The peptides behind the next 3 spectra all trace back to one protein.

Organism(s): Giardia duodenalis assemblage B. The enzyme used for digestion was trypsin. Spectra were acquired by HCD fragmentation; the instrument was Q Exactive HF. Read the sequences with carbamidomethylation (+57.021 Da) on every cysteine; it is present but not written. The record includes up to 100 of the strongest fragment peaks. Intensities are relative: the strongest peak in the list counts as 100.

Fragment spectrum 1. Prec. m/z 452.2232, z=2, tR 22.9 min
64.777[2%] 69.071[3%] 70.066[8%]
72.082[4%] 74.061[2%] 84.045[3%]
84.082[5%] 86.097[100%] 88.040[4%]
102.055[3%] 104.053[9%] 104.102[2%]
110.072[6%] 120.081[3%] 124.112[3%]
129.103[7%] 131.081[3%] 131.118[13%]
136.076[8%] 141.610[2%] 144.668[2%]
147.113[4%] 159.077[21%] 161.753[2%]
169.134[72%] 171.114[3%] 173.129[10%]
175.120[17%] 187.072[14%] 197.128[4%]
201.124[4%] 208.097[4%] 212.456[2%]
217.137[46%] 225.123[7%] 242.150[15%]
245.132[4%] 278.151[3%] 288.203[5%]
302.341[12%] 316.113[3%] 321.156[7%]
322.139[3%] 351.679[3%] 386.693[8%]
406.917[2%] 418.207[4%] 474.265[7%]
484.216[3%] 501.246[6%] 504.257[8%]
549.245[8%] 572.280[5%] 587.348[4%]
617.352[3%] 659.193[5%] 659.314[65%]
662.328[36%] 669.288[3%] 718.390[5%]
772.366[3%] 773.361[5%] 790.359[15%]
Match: LMSAYYR (0.99)
Assigned peaks: L/I immonium at 86.10; M immonium at 104.05; internal SA-CO at 131.08; Y immonium at 136.08; internal SA at 159.08; y1 at 175.12; a2 at 217.14; b2 at 245.13; y2-NH3 at 321.16; internal SAY at 322.14; y3-NH3 at 484.22; y3 at 501.25; y4 at 572.28; y5 at 659.31; y6 at 790.36

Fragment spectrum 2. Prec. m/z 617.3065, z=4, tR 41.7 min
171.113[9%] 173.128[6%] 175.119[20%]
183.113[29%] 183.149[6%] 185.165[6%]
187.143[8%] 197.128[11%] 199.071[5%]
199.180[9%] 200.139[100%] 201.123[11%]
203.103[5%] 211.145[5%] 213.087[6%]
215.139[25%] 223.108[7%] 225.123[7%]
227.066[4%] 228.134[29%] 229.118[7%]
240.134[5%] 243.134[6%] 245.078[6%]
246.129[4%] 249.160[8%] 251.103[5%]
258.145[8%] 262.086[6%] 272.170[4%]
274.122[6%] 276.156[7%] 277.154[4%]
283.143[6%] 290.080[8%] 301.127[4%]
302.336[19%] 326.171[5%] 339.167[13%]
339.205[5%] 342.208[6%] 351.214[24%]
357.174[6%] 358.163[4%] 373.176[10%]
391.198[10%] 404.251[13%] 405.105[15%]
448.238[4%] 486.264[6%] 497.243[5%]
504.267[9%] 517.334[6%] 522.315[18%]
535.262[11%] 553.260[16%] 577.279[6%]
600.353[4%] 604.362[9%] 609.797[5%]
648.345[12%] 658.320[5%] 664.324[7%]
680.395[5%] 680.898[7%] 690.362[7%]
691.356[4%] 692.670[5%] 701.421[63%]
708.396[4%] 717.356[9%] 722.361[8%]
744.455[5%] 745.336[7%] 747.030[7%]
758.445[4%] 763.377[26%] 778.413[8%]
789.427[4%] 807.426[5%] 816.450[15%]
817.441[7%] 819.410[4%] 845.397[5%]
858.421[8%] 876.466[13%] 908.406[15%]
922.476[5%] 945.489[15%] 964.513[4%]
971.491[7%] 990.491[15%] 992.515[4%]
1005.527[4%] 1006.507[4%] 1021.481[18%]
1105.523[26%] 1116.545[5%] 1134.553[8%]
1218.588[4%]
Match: NLYSGDKIEDLLCEDPSIKEK (0.99)
Assigned peaks: a2 at 200.14; b2 at 228.13; y2-H2O at 258.15; y2 at 276.16; y6-H2O 2+ at 342.21; y6 2+ at 351.21; internal IED at 358.16; b3 at 391.20; y3 at 404.25; internal CED at 405.11; y4 at 517.33; y9 2+ at 553.26; y5 at 604.36; y10 2+ at 609.80; y18 3+ at 692.67; y6 at 701.42; y19 3+ at 747.03; y7 at 816.45; y8 at 945.49; y9 at 1105.52; y10 at 1218.59

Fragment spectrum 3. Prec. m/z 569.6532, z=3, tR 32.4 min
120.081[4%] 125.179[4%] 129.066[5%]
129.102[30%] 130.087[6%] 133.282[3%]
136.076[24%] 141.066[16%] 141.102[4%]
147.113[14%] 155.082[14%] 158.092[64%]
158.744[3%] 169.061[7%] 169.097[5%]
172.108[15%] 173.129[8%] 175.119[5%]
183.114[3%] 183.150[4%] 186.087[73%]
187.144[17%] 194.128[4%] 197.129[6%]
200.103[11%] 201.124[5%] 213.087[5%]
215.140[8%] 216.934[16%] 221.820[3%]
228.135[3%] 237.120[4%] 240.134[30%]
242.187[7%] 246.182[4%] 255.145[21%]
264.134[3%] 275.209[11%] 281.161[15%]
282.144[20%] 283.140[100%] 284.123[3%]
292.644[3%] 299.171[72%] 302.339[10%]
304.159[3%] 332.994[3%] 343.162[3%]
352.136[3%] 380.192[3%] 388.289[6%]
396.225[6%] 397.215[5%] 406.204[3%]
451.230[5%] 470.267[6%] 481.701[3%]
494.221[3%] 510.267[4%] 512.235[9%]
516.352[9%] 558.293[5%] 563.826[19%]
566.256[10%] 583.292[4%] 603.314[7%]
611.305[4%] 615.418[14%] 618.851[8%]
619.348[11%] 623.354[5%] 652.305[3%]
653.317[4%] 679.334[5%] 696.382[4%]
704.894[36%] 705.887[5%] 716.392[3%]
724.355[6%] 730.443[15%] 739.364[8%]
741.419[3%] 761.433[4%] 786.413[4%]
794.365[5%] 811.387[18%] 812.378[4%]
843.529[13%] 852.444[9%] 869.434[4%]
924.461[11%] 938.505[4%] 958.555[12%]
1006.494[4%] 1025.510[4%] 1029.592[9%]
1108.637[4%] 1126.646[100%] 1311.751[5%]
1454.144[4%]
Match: NALPGQPADIDVQIKK (0.99)
Assigned peaks: y1-H2O at 129.10; y1-NH3 at 130.09; internal PA-CO at 141.10; y1 at 147.11; internal PG at 155.08; a2 at 158.09; b2-NH3 at 169.06; internal PA at 169.10; b2 at 186.09; internal VQ at 228.14; internal IK at 242.19; y2 at 275.21; b3-H2O at 281.16; b3-NH3 at 282.14; internal PGQ at 283.14; internal PAD at 284.12; b3 at 299.17; internal DVQ at 343.16; internal PGQP at 380.19; y3 at 388.29; b4 at 396.23; internal PGQPA at 451.23; y13 3+ at 470.27; internal PADID at 512.24; y4 at 516.35; y10 2+ at 563.83; internal PGQPAD at 566.26; internal PADIDV at 611.31; y5 at 615.42; y11-H2O 2+ at 618.85; y11-NH3 2+ at 619.35; y13-NH3 2+ at 696.38; y13 2+ at 704.89; y6 at 730.44; y14 2+ at 761.43; y7 at 843.53; y8 at 958.56; y9 at 1029.59; y10-H2O at 1108.64; y10 at 1126.65
Likely co-fragmented peptide: LTLSAYDEVK, charge 2, m/z 569.80; its peaks: b2 at 215.14; y2 at 246.18; y5 at 653.32; y6 at 724.36; y7 at 811.39; y8 at 924.46; y9 at 1025.51

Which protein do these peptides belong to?
Dynamin GTPase (QR46_4229, A0A132NNZ5).

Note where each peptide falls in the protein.
NALPGQPADIDVQIKK (160-175), LMSAYYR (647-653), NLYSGDKIEDLLCEDPSIKEK (686-706).

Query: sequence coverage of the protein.
44 of 740 residues; coverage 6%.